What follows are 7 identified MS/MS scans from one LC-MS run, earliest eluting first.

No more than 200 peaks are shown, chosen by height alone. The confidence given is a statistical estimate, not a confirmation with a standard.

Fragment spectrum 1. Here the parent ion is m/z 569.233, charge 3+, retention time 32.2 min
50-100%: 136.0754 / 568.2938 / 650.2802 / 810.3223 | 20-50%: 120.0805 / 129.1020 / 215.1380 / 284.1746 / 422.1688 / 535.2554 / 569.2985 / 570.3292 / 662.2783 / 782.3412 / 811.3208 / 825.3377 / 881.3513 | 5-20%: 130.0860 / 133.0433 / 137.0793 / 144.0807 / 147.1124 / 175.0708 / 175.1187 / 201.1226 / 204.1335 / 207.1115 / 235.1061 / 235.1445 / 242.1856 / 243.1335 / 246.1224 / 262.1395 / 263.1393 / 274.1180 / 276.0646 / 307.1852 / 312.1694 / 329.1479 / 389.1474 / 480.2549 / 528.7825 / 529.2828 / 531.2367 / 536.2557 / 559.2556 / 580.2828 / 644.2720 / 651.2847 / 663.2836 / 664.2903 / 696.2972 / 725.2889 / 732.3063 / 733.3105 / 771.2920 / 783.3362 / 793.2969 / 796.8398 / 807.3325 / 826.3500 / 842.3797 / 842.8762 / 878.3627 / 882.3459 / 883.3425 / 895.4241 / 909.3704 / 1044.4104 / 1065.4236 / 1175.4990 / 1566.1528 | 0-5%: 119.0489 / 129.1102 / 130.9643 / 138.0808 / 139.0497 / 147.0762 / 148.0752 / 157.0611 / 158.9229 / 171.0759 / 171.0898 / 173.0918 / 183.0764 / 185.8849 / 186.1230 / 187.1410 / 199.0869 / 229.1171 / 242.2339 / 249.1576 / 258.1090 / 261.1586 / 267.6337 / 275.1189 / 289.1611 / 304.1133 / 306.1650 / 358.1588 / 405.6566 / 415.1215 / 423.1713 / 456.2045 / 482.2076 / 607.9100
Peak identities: y1 +K at 147.11, y2 +D at 262.14, y3 +C(+57.02) at 422.17, y4 +L at 535.26, y5 +D at 650.28, y6 +C(+57.02) at 810.32, y6^2 at 405.66, y7 +A at 881.35, y8 +Y at 1044.41, b5 at 531.24, b6 +M at 662.28, b7 +Y at 825.34, y1-18 at 129.10, y1-17 at 130.09, y6-17 at 793.30, b4-18 at 456.20, b6-18 at 644.27, b7-18 at 807.33, b8-18 at 878.36, b13-18^2 at 771.29, int DL-28 at 201.12, int YA-28 at 207.11, int DL at 229.12, int YA at 235.11, int C(+57.02)D at 276.06, int C(+57.02)DL at 389.15, int GMYA at 423.17, imm C(cam) at 133.04, imm Y at 136.08, imm Y 13C at 137.08, y4 13C at 536.26, y5 13C at 651.28, b6 13C at 663.28, b6 13C2 at 664.29, y6 13C at 811.32
Call: KTEN(+0.98)GMYAC(+57.02)DLC(+57.02)DK
How sure: 0.99
Competing matches: nothing close
Chemical formula: C68H108N18O27S3; Calculated monoisotopic mass: 1704.6793 Da; Measured neutral mass: 1704.677 Da

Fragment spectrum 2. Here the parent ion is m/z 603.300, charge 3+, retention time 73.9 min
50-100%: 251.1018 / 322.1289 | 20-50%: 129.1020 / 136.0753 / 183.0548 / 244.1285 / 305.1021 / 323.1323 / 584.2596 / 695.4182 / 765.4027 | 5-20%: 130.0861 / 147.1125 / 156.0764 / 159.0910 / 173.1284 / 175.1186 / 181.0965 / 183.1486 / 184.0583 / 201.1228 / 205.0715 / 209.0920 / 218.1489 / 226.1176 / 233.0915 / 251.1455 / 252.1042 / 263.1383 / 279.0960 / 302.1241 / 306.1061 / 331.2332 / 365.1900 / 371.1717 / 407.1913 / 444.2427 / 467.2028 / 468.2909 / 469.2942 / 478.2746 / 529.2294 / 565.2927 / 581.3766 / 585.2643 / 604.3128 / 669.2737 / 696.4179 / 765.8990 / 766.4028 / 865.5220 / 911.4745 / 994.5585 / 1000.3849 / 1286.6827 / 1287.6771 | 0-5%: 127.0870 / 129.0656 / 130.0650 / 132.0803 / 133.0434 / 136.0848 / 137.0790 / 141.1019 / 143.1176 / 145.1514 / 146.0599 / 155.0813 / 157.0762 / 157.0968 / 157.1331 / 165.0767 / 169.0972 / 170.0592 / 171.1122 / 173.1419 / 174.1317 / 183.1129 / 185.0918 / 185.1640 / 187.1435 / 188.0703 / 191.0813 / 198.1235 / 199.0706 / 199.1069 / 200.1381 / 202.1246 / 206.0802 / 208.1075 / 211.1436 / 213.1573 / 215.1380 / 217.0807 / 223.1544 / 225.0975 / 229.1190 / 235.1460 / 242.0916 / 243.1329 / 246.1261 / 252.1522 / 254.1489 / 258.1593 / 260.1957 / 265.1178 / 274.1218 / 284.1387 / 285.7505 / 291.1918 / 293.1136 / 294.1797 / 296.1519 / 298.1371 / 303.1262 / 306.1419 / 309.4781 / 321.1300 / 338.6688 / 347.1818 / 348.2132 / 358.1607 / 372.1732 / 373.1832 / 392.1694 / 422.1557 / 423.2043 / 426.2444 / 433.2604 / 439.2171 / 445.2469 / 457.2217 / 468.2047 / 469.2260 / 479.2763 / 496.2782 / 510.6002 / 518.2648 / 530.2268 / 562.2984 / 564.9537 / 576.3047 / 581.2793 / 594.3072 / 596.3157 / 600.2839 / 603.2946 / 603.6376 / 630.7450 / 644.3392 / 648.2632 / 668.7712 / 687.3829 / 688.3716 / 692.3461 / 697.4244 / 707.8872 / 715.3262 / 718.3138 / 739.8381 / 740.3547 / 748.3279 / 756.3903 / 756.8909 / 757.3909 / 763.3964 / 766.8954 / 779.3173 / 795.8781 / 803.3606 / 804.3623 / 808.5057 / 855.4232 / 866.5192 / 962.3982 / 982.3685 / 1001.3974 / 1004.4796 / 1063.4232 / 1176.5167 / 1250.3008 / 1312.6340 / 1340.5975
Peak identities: y1 +K at 147.11, y2 +A at 218.15, y3 +L at 331.23, y4 +H at 468.29, y5 +I at 581.38, y5^2 at 291.19, y6 +N at 695.42, y6^2 at 348.21, y7 +I at 808.51, y8 +G at 865.52, y8^2 at 433.26, y9 +E at 994.56, y11 +YE at 1286.68, y12^2 +K at 707.89, y13^2 +N(+0.98) at 765.40, y13^3 at 510.60, y14^3 +Y at 564.95, b2 +DY at 279.10, b8 at 1000.38, b11 +INI at 1340.60, b13^2 +HL at 795.88, y1-18 at 129.10, y1-17 at 130.09, y2-18 at 200.14, y2-17 at 201.12, y13-18^2 at 756.39, y13-17^2 at 756.89, b8-18 at 982.37, a2 at 251.10, precursor^3 at 603.29, int NIH at 365.19, int YN(+0.98)K at 407.19, int YEE at 422.16, int INIH at 478.27, imm Y at 136.08, imm Y 13C at 137.08, y2-17 13C at 202.12, a2 13C at 252.10, y4 13C at 469.29, int INIH 13C at 479.28, y6 13C at 696.42, y6 13C2 at 697.42, y13-17^2 13C at 757.39, y13^2 13C at 765.90, y13^2 13C2 at 766.40, y8 13C at 866.52, y11 13C at 1287.68
Call: DYN(+0.98)KYEEGINIHLAK
How sure: 0.99
Competing matches: nothing close
Chemical formula: C81H122N20O27; Calculated monoisotopic mass: 1806.8788 Da; Measured neutral mass: 1806.878 Da

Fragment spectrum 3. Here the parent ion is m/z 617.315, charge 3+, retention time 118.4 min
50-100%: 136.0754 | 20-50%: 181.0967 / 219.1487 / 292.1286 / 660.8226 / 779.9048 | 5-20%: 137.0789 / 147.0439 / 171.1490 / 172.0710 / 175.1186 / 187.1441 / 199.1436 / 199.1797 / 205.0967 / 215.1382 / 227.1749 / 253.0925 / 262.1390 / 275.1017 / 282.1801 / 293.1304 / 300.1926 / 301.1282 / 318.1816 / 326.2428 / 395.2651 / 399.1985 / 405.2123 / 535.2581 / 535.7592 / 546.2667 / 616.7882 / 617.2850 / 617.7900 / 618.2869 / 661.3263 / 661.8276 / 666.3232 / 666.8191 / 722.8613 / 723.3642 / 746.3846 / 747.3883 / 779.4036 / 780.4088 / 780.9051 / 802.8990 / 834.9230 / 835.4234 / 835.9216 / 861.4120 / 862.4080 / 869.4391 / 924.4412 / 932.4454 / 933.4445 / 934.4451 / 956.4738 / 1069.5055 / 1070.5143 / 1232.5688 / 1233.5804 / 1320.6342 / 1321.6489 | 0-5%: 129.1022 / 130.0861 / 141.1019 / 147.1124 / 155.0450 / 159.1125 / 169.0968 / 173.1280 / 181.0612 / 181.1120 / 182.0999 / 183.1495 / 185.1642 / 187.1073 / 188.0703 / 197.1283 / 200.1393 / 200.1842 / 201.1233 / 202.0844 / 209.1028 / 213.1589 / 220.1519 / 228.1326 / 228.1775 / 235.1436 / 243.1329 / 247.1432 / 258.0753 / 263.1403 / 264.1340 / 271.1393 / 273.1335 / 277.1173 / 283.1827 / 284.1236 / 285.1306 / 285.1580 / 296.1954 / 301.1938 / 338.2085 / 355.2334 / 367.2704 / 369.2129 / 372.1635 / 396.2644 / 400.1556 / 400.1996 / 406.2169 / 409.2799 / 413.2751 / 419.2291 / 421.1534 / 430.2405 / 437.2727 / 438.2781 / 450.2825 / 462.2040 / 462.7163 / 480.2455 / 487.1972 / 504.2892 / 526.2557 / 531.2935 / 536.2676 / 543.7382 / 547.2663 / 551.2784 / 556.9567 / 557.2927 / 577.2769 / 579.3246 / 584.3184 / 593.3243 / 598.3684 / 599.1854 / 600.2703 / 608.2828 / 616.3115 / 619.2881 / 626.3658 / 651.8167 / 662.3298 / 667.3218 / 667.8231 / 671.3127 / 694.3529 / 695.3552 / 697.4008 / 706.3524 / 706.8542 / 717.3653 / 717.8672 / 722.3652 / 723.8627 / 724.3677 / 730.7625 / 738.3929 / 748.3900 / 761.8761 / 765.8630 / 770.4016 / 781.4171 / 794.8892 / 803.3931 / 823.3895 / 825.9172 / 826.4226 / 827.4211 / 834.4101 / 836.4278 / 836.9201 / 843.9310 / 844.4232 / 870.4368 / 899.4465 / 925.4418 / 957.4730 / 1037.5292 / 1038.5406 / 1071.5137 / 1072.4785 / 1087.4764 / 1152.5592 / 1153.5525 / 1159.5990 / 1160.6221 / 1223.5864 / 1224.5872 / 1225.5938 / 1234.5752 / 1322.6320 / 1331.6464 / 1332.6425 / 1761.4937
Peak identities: y1 +K at 147.11, y2 +D at 262.14, y3 +H at 399.20, y4 +F at 546.27, y6 +SL at 746.38, y7 +D at 861.41, y8 +A at 932.45, y9 +H at 1069.51, y9^2 at 535.26, y10 +Y at 1232.57, y11 +V at 1331.65, y11^2 at 666.32, y12^2 +L at 722.86, y13^2 +L at 779.40, b2 +YQ at 292.13, b3 +L at 405.21, y1-18 at 129.10, y1-17 at 130.09, y9-18^2 at 526.26, y10-17^2 at 608.28, y13-18^2 at 770.40, y14-17^2 at 834.92, b2-17 at 275.10, b12-17^2 at 717.37, a2 at 264.13, int SL-28 at 173.13, int LV-28 at 185.16, int LL-28 at 199.18, int SL at 201.12, int HA at 209.10, int LV at 213.16, int LL at 227.17, int VY-28 at 235.14, int HD at 253.09, int VY at 263.14, int YH-28 at 273.13, int YH at 301.13, int LLV at 326.24, int QLL at 355.23, int YHA at 372.16, int VYH at 400.20, imm Y at 136.08, imm Y 13C at 137.08, int LL-28 13C at 200.18, int LL 13C at 228.18, b2 13C at 293.13, b3 13C at 406.22, y9^2 13C at 535.76, y4 13C at 547.27, y11^2 13C at 666.82, y11^2 13C2 at 667.32, y11^2 13C3 at 667.82, b12-17^2 13C at 717.87, y12^2 13C at 723.36, y12^2 13C2 at 723.86, y12^2 13C3 at 724.37, y6 13C at 747.39, y6 13C2 at 748.39, y13^2 13C at 779.90, y13^2 13C2 at 780.41, y13^2 13C3 at 780.91, y14-17^2 13C at 835.42, y14-17^2 13C2 at 835.92, y14-17^2 13C3 at 836.43, y7 13C at 862.41, y8 13C at 933.44, y8 13C2 at 934.45, y9 13C at 1070.51, y9 13C2 at 1071.51, y10 13C at 1233.58, y10 13C2 at 1234.58, y11 13C at 1332.64
Call: YQLLVYHADSLFHDK selected as M+1
How sure: 0.90
Competing matches: nothing close
Chemical formula: C87H125N21O24; Calculated monoisotopic mass: 1847.9206 Da; Measured neutral mass: 1848.923 Da (M+1 peak)

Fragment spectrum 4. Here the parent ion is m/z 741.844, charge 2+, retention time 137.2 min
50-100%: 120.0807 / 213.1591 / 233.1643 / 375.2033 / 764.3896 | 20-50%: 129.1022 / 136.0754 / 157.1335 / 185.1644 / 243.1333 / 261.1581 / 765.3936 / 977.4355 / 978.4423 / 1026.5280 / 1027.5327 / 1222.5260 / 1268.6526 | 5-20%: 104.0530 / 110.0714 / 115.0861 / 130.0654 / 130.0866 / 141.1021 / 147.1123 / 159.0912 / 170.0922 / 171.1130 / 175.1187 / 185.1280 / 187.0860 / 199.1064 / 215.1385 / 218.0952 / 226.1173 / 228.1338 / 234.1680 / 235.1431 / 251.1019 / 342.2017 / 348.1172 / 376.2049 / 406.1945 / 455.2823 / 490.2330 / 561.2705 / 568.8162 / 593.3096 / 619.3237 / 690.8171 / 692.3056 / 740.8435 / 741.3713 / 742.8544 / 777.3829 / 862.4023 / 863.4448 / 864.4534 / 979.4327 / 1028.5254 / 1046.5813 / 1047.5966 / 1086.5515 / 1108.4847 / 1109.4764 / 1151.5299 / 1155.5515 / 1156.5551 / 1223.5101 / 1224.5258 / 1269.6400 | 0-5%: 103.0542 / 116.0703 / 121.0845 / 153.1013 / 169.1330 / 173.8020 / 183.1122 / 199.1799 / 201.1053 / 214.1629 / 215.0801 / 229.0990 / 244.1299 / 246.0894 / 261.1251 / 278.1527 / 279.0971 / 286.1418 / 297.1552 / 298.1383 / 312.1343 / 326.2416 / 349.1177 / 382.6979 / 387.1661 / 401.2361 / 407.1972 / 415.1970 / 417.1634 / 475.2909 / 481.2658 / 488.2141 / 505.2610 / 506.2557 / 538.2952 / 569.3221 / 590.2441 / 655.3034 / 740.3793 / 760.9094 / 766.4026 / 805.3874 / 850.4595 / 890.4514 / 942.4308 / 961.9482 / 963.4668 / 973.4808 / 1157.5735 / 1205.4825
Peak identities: y1 +K at 147.11, y2 +M at 278.15, y4 +DP at 490.23, y5 +A at 561.27, y6 +M at 692.31, y7 +L at 805.39, y8 +G at 862.40, y9 +N(+0.98) at 977.44, y11 +NM at 1222.53, b2 +FI at 261.16, b3 +N at 375.20, b10 at 1108.48, y1-18 at 129.10, y1-17 at 130.09, y2-17 at 261.13, y11-17 at 1205.48, a2 at 233.16, imm M at 104.05, imm F at 120.08, imm F 13C at 121.08, a2 13C at 234.17, b3 13C at 376.20, y9 13C at 978.44
Call: FINMN(+0.98)GLMADPMK
How sure: 0.99
Competing matches: nothing close
Chemical formula: C64H103N15O19S3; Calculated monoisotopic mass: 1481.6717 Da; Measured neutral mass: 1481.673 Da

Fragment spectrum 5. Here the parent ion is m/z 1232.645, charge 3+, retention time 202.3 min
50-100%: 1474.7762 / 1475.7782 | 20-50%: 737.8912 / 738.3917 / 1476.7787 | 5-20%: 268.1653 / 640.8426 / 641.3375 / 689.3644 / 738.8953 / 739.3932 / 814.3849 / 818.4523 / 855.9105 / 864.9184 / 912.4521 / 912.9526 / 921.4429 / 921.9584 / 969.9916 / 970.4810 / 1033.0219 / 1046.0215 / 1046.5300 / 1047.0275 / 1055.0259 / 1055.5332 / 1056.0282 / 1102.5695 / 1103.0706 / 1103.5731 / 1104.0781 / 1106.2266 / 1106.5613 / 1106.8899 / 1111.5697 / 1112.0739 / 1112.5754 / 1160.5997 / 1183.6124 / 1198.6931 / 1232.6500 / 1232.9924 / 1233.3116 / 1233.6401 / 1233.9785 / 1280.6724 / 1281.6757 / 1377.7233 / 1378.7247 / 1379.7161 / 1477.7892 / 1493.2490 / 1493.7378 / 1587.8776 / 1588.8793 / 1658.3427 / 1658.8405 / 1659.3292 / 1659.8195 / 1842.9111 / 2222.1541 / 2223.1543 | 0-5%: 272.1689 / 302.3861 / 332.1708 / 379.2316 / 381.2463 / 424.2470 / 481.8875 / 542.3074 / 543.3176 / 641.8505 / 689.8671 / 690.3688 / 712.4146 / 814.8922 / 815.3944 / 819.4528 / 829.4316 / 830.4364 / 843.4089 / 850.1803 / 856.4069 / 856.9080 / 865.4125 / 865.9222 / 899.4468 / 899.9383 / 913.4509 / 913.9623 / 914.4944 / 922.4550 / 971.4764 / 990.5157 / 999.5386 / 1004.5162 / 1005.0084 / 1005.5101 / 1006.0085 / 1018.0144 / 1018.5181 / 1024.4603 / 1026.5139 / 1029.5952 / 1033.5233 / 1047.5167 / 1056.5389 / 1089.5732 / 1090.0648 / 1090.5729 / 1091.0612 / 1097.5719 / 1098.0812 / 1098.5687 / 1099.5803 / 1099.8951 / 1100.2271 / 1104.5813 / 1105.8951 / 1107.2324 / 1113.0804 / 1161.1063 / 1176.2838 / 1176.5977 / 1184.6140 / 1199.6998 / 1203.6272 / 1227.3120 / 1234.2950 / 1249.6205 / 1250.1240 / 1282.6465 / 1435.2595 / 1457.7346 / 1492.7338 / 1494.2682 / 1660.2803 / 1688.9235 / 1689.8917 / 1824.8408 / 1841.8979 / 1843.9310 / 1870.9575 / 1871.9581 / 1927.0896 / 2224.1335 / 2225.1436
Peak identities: y2 +PR at 272.17, y7 at 829.43, y9 +GL at 999.54, y11 +PS at 1183.61, y12 +P at 1280.67, y12^2 at 640.84, y13 +P at 1377.72, y13^2 at 689.36, y14 +P at 1474.78, y14^2 at 737.89, y15 +L at 1587.88, y16 +T at 1688.92, y23^2 at 1249.62, y27^2 at 1492.73, y30^2 +PPH at 1658.34, b3 +AVP at 268.17, b4 +I at 381.25, b7 +PPH at 712.41, b10^2 +PIY at 543.32, b11 +I at 1198.69, b17 at 1870.96, b18^2 +H at 1004.52, b19^2 +T at 1055.03, b20 +L at 2222.15, b20^2 at 1111.57, y14-17 at 1457.73, b19-18^2 at 1046.02, b20-18^2 at 1102.57, precursor^3 at 1232.65, int PPH at 332.17, int PIPPH at 542.31, y13^2 13C at 689.87, y13^2 13C2 at 690.37, y14^2 13C at 738.39, y14^2 13C2 at 738.90, y14^2 13C3 at 739.39, y7 13C at 830.44, b19-18^2 13C at 1046.53, b19-18^2 13C2 at 1047.03, b19^2 13C at 1055.53, b19^2 13C2 at 1056.03, b19^2 13C3 at 1056.54, b20-18^2 13C at 1103.07, b20-18^2 13C2 at 1103.57, b20-18^2 13C3 at 1104.08, b20^2 13C at 1112.07, b20^2 13C2 at 1112.58, b20^2 13C3 at 1113.08, y11 13C at 1184.61, b11 13C at 1199.70, precursor^3 13C at 1232.99, y23^2 13C at 1250.12, y12 13C at 1281.68, y13 13C at 1378.72, y13 13C2 at 1379.72, y14 13C at 1475.78, y14 13C2 at 1476.78, y14 13C3 at 1477.79, y15 13C at 1588.88, y30^2 13C at 1658.84, y30^2 13C2 at 1659.33, y30^2 13C3 at 1659.82, b17 13C at 1871.96, b20 13C at 2223.15
Call: AVPIPPHPIYIPPSMMEHTLPPPPSGLPFNAQPR
How sure: 0.90
Competing matches: nothing close
Chemical formula: C173H263N43O43S2; Calculated monoisotopic mass: 3694.9156 Da; Measured neutral mass: 3694.913 Da

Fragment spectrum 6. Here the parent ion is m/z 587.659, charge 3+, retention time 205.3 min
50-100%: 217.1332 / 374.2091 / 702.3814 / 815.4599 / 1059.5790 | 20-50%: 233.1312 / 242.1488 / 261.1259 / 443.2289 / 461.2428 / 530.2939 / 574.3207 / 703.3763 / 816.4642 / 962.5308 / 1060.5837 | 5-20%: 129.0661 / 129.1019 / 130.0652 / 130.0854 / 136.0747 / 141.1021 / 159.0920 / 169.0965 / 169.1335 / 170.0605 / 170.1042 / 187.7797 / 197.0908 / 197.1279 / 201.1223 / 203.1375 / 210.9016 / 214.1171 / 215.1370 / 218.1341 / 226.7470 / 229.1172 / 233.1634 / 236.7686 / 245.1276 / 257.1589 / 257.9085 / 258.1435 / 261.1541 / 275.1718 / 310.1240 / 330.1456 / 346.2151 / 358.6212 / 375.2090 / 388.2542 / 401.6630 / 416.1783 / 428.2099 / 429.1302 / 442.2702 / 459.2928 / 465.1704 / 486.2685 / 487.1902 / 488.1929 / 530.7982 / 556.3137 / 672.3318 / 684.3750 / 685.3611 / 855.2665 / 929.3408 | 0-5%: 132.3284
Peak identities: y2 +QK at 275.17, y3 +I at 388.25, y4 +A at 459.29, y7 +LQD at 815.46, y8 +F at 962.53, y9^2 +P at 530.29, b2 +M(+15.99)L at 261.13, b3 +L at 374.21, b4 +S at 461.24, b5 +L at 574.32, b6 +Q at 702.38, b9 +PFL at 1059.58, y1-18 at 129.10, y1-17 at 130.09, y2-18 at 257.16, y2-17 at 258.14, y4-17 at 442.27, b2-64 at 197.13, b4-18 at 443.23, b5-18 at 556.31, b6-18 at 684.38, b6-17 at 685.36, a2 at 233.13, a3 at 346.22, int LS at 201.12, int PF-28 at 217.13, int LQ at 242.15, int PF at 245.13, int LQDA at 428.21, int LQPF at 486.27, int PFLQDA at 672.33, int PF-28 13C at 218.13, b3 13C at 375.21, y9^2 13C at 530.80, y7 13C at 816.46, b9 13C at 1060.58
Call: M(+15.99)LLSLQPFLQDAIQK
How sure: 0.99
Competing matches: nothing close
Chemical formula: C80H133N19O23S; Calculated monoisotopic mass: 1759.9542 Da; Measured neutral mass: 1759.955 Da

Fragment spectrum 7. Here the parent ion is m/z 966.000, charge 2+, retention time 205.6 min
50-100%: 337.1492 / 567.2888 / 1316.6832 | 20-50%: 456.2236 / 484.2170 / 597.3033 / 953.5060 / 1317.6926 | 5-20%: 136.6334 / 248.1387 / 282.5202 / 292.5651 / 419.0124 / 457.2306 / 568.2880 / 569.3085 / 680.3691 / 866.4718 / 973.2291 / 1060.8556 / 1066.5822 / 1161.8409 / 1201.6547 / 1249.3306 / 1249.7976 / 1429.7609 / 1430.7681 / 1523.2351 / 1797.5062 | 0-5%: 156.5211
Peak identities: y5 at 567.29, y6 +L at 680.37, y8 +SV at 866.47, y9 +S at 953.51, y10 +L at 1066.58, y12 +SY at 1316.68, y13 +I at 1429.76, b3-18 at 337.15, b4-18 at 484.22, b5-18 at 597.30, y5 13C at 568.29, y12 13C at 1317.69, y13 13C at 1430.77
Call: EPQFISYLSSVLPHDAK
How sure: 0.90
Competing matches: nothing close
Chemical formula: C89H135N21O27; Calculated monoisotopic mass: 1929.9836 Da; Measured neutral mass: 1929.985 Da

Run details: The sample was obtained from Homo sapiens. Sample details: strain: K562; treatment: none (nuclear proteome); extract: nuclear extract, FASP digest; method: label-free, SAX fractionation; fraction: SAX pH 5. Protein digestion was performed with trypsin. The fragments were produced by HCD.